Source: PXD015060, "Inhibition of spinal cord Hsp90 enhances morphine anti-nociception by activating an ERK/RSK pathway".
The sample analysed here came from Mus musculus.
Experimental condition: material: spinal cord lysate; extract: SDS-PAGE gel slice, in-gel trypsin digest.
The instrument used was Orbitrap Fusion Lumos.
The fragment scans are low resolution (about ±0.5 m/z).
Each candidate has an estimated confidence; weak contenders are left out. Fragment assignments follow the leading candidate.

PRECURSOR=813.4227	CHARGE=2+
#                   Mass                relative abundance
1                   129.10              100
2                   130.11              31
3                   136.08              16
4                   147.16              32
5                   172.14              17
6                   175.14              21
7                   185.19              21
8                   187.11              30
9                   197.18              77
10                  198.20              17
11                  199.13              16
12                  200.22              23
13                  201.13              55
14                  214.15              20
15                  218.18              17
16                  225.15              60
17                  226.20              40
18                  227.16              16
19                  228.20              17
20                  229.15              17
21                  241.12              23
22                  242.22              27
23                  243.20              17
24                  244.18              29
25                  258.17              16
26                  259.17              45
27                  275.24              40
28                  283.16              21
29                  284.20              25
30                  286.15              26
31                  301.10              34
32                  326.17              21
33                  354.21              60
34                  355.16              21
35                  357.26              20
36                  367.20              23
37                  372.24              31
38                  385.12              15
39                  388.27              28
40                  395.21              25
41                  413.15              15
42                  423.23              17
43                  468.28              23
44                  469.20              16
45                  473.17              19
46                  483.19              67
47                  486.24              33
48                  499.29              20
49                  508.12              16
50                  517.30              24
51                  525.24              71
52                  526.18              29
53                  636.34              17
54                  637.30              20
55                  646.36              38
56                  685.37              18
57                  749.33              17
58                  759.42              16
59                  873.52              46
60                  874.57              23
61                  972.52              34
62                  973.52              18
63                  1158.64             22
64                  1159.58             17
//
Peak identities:
147.16 y1
275.24 y2
388.27 y3
517.30 y4
646.36 y5
759.42 y6
873.52 y7
972.52 y8
1158.64 y10
225.15 b2
354.21 b3
468.28 b4
525.24 b5
129.10 y1-H2O
258.17 y2-NH3
499.29 y4-H2O
636.34 b6-H2O
637.30 b6-NH3
197.18 a2
326.17 a3
526.18 b5 isotope
874.57 y7 isotope
973.52 y8 isotope
1159.58 y10 isotope
First choice: (-nh3)-QLENGEVNIEELKK, probability 0.99
Modified residues: ammonia loss on the N-terminus
Formula: C70H116N18O26
Intensity explained: 47%
Bond coverage: 12 of 13
From protein: Dual specificity calcium/calmodulin-dependent 3',5'-cyclic nucleotide phosphodiesterase 1B (Pde1b, Q01065)
Taxon: Mus musculus
Observed mass: 1624.831 Da